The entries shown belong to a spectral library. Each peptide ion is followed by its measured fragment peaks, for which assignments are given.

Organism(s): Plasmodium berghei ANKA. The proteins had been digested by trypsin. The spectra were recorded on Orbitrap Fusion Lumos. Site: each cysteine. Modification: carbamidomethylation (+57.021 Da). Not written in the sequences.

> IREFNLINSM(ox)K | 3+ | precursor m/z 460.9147
120.081	98	imm. F
125.533	7	?
129.102	37	y1-H2O
130.087	21	y1-NH3
131.323	8	?
132.956	8	?
135.212	7	?
136.072	7	?
136.076	75	?
138.113	8	?
139.206	8	?
147.113	27	y1
158.713	8	?
162.536	9	?
165.226	11	?
167.056	10	?
175.119	13	?
175.884	10	?
193.653	9	?
199.181	11	?
231.113	22	?
240.999	11	?
246.134	36	?
249.124	18	?
253.310	11	?
265.834	11	?
276.109	12	?
310.177	26	?
330.677	14	b5++
364.710	12	?
381.180	12	y3
397.796	15	?
409.245	20	?
412.784	12	?
431.227	39	y4-CH4SO
491.431	12	?
495.226	49	y4
546.307	16	b4
608.311	22	y5
617.834	12	?
620.830	13	?
626.400	25	?
633.341	12	?
643.344	15	?
644.353	19	?
660.348	100	b5
665.392	11	?
688.129	12	?
713.433	14	?
745.439	26	a6
773.435	43	b6
1159.137	11	?
1272.491	11	?
Confidence: 0.99